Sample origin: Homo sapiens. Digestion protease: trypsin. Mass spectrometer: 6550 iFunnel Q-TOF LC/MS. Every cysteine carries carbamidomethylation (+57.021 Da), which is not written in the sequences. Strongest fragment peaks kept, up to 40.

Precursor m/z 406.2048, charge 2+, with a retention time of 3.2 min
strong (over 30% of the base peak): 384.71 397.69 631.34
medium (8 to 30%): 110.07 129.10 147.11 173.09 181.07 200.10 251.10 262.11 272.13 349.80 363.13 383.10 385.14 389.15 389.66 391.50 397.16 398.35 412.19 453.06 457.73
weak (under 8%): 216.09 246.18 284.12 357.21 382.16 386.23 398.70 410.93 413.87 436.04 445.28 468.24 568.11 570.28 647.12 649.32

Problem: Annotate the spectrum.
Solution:
147.11	y1 +K
246.18	y2 +V
445.28	y4 +AQ
631.34	y6 +GE
181.07	b1 +[Carbamyl]-H
129.10	y1-H2O
357.21	y3-NH3
397.69	p-NH3^2
110.07	H immonium

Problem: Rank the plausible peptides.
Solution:
  [Carbamyl]-HGEAQVK, 90%